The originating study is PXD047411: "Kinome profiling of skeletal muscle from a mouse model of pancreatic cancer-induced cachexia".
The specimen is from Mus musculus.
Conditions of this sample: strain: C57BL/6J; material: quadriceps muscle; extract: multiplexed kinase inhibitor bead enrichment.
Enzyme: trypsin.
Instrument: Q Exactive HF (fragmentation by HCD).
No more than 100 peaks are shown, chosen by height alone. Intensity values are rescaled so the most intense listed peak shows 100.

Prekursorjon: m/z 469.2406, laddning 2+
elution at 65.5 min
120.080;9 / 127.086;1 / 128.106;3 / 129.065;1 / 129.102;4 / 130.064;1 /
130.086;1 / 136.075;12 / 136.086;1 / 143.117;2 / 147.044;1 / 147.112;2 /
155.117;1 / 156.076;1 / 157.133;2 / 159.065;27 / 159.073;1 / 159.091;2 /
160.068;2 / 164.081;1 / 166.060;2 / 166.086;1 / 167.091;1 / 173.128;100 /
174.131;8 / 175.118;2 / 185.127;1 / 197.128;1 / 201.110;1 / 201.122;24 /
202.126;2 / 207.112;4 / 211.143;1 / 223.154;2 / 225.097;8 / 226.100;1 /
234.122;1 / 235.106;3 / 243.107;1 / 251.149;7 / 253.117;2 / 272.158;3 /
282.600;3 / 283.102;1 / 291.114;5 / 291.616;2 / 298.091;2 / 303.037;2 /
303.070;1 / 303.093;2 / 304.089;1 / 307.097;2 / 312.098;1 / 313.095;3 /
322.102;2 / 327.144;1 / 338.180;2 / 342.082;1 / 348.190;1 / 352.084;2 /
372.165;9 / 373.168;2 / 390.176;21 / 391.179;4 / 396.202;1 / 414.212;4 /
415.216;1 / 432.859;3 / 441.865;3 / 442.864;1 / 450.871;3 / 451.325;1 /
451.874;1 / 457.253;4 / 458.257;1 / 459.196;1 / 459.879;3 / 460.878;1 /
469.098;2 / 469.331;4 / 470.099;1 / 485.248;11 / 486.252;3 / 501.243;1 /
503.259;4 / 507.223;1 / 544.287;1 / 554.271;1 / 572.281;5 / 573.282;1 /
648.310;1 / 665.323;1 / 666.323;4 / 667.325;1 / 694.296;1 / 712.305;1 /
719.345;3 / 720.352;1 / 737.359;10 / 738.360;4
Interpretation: SLAYIHSF (0.99)
Modified residues: none | Formula: C45H64N10O12 | Calculated monoisotopic mass: 936.4705 Da | Share of listed intensity explained: 66% | Backbone bonds with an ion: 6 of 7 | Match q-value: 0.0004 | Neutral mass: 936.467 Da | Peptide ends: one end was not made by the enzyme | Stretches of unproven order: S1-L2
Peaks accounted for:
m/z 120.080: Imm-F
m/z 136.075: Imm-Y
m/z 157.133: int. LA-CO
m/z 166.086: y1
m/z 173.128: a2
m/z 174.131: a2 13C
m/z 185.127: int. LA
m/z 201.122: b2
m/z 202.126: b2 13C
m/z 223.154: int. IH-CO
m/z 225.097: int. HS
m/z 226.100: int. HS 13C
m/z 235.106: y2-H2O
m/z 251.149: int. IH
m/z 253.117: y2
m/z 272.158: b3
m/z 338.180: int. IHS
m/z 348.190: int. LAY
m/z 372.165: y3-H2O
m/z 373.168: y3-H2O 13C
m/z 390.176: y3
m/z 391.179: y3 13C
m/z 414.212: int. YIH
m/z 415.216: int. YIH 13C
m/z 485.248: y4-H2O
m/z 486.252: y4-H2O 13C
m/z 501.243: int. YIHS
m/z 503.259: y4
m/z 648.310: y5-H2O
m/z 666.323: y5
m/z 667.325: y5 13C
m/z 719.345: y6-H2O
m/z 720.352: y6-H2O 13C
m/z 737.359: y6
m/z 738.360: y6 13C